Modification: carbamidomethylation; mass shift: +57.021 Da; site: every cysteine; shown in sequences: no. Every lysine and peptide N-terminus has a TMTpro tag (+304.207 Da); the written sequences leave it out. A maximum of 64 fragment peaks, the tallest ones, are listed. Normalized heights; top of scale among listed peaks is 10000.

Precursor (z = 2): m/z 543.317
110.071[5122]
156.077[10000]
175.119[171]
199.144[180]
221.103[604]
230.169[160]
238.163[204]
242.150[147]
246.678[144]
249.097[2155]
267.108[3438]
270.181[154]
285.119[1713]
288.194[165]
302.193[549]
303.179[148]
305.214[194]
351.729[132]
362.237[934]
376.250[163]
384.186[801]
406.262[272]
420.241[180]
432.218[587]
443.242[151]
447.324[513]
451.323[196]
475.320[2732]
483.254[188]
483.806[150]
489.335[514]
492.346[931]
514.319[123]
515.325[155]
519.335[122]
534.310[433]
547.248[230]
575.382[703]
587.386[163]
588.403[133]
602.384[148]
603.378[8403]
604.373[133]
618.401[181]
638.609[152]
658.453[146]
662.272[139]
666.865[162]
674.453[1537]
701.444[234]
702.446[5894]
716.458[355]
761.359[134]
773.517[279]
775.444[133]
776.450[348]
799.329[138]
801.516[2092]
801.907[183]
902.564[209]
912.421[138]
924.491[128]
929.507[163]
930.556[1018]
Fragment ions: 156.077 -> y1, 285.119 -> y2, 384.186 -> y3, 483.254 -> y4, 362.237 -> b1, 475.320 -> b2, 603.378 -> b3, 702.446 -> b4, 801.516 -> b5, 930.556 -> b6, 267.108 -> y2-18, 447.324 -> a2, 575.382 -> a3, 674.453 -> a4, 773.517 -> a5, 902.564 -> a6, 534.310 -> prec-18^2, 199.144 -> int(VV), 242.150 -> int(LQ), 110.071 -> H immonium, 305.214 -> intact tag
Peptide: GLQVVEH
Conf.: 99%
Molecular formula: C42[13C]7H81N11[15N]2O14
Calculated monoisotopic mass: 1084.6201 Da
Intensity explained: 80%
Protein match: Methylmalonate-semialdehyde/malonate-semialdehyde dehydrogenase [acylating], mitochondrial (ALDH6A1, Q02252)
Protein positions: 141-147
Organism: Homo sapiens
Measured neutral mass: 1084.619 Da
Cleavage: one end was not made by the enzyme

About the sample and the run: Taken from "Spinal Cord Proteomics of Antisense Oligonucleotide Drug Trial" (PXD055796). Sampled organism(s): Homo sapiens. Experimental condition: run type: fraction series; material: spinal cord tissue; extract: high-pH reversed-phase peptide fraction; fraction: 62. The proteins had been digested by trypsin. Acquired on Orbitrap Astral with HCD.